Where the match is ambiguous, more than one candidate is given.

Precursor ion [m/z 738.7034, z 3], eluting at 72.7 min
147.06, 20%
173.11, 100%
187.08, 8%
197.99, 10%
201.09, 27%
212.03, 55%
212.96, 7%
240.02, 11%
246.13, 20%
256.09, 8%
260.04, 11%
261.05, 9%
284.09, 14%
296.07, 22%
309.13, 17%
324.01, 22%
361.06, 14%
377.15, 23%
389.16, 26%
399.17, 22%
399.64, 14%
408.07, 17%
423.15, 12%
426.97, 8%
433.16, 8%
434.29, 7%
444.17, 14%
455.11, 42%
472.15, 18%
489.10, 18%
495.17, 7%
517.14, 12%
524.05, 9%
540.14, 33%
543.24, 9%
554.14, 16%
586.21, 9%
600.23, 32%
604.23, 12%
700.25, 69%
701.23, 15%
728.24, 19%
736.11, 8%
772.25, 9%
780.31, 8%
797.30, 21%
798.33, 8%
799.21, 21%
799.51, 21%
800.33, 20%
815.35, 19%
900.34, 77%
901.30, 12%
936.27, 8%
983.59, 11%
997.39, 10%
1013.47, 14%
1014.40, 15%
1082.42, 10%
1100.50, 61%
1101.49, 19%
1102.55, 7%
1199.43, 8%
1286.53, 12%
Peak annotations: y1+ at 147.06, a2+ at 173.11, b2+ at 201.09, y2+ at 246.13, y3+ at 377.15, y4+ at 540.14, y10++ at 600.23, y5+ at 700.25, y5+ 13C at 701.23, y13++ or a7+ at 772.25, y6+ at 799.21, y7+ at 900.34, y7+ 13C at 901.30, b9-H2O+ at 997.39, y8+ at 1013.47, y9+ at 1100.50, y9+ 13C at 1101.49, y10+ at 1199.43, y11+ at 1286.53
Call: SLPNPYQQSVSLTVC[+57.0215]YMVK
Reliability: 0.99
PTMs: carbamidomethylation on C15 | Chemical formula: C98H156N24O30S2 | Calculated monoisotopic mass: 2213.0861 Da | Cleavages seen: 12 of 18 | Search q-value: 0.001 | Neutral mass: 2213.088 Da

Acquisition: The digest was prepared with trypsin. For these spectra the fragmentation method was HCD. Expect fragment mass errors of up to 0.5 m/z.